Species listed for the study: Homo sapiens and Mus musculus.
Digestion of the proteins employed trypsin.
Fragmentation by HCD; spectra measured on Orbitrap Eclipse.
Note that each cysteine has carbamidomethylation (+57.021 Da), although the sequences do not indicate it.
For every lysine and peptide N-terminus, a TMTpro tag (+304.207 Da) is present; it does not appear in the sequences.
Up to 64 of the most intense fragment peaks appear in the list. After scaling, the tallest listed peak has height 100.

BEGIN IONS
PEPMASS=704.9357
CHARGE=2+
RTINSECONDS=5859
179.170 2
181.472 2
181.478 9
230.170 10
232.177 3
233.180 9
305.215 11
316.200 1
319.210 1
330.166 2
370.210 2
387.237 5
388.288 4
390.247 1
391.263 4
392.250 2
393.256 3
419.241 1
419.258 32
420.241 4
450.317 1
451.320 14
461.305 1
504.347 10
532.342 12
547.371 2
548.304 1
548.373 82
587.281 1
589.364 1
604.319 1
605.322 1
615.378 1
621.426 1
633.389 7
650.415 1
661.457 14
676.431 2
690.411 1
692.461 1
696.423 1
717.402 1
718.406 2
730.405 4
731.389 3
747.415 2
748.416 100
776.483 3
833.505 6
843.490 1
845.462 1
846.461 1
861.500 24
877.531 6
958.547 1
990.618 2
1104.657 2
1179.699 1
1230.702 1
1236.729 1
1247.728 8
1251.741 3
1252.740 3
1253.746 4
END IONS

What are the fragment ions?
305.215 whole tag | 330.166 int(ITD) | 391.263 a1 | 419.258 b1 | 451.320 y1 | 504.347 a2 | 532.342 b2 | 548.373 y2 | 615.378 b3-H2O | 633.389 b3 | 661.457 y3 | 696.423 precursor-NH3²⁺ | 730.405 b4-H2O | 731.389 b4-NH3 | 748.416 b4 | 776.483 y4 | 833.505 a5 | 843.490 b5-H2O | 861.500 b5 | 877.531 y5 | 958.547 b6 | 990.618 y6

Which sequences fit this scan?
NITDIPK (prob. 0.99)

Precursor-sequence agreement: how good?
With a calculated m/z of 704.9364, the error comes to -1.0 ppm.

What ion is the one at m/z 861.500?
The peak at m/z 861.500 is assigned to b5, which represents the first 5 residues (NITDI), charge 1+.

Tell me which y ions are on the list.
y1, y2, y3, y4, y5 and y6.